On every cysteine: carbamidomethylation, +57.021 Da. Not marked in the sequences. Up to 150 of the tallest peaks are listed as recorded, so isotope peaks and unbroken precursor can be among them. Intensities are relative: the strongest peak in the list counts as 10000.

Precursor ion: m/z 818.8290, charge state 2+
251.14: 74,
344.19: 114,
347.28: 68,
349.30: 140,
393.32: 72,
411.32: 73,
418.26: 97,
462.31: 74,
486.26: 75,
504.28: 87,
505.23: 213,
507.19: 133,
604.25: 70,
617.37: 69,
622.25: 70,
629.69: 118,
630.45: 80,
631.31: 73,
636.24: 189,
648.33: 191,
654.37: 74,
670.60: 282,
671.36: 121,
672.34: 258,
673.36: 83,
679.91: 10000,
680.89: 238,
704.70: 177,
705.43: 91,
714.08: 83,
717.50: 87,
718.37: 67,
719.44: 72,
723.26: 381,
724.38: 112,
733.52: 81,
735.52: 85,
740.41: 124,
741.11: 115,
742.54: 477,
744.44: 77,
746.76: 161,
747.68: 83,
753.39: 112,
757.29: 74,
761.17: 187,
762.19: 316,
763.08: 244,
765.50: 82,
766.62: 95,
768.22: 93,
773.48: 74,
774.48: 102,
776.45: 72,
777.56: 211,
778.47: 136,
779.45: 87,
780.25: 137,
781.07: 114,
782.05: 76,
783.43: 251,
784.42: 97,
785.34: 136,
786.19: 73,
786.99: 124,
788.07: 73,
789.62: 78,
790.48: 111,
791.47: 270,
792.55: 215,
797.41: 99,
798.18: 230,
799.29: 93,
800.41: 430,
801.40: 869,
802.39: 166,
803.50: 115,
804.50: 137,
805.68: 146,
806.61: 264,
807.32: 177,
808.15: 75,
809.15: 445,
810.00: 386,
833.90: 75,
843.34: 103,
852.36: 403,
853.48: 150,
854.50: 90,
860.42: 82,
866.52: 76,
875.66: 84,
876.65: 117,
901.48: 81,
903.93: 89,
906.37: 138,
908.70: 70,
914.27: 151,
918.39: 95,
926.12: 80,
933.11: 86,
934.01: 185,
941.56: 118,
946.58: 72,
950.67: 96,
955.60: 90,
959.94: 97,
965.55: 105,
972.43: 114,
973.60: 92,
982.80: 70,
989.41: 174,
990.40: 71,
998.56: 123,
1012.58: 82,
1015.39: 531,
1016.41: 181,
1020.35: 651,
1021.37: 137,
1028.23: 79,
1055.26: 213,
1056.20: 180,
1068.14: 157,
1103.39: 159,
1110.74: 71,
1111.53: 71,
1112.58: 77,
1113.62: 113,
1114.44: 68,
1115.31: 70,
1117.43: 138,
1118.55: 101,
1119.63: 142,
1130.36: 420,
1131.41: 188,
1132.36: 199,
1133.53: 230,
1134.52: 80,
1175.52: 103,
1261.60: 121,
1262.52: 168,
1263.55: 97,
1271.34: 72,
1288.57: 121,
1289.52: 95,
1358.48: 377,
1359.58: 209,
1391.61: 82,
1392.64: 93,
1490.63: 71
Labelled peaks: 505.23 y5, 723.26 y7, 852.36 y8, 1015.39 y9, 1130.36 y10, 1358.48 y12, 679.91 y12^2+, 724.38 y7 13C, 853.48 y8 13C, 1016.41 y9 13C, 1131.41 y10 13C, 1359.58 y12 13C
Call: DYPMDYESMSAAEK (almost certain)
Elemental formula: C69H101N15O27S2
Calculated monoisotopic mass: 1635.6433 Da
Explained intensity: 41%
Precursor neutral mass: 1635.643 Da

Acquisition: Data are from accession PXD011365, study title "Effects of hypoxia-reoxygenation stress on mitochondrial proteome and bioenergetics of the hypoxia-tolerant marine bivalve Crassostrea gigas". The sample comes from Magallana gigas. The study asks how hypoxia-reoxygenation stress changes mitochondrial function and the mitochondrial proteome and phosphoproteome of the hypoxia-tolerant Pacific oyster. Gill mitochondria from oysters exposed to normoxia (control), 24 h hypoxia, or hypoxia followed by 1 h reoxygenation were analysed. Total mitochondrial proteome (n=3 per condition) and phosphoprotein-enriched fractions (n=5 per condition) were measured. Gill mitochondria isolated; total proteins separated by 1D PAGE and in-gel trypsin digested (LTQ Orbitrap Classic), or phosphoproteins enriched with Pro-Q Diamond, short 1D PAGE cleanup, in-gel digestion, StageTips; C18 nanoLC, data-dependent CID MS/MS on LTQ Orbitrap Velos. Sample details: material: gill mitochondria; extract: phosphoprotein-enriched mitochondrial proteins. Proteins were cut into peptides with trypsin. Expect fragment mass errors of up to 0.5 m/z.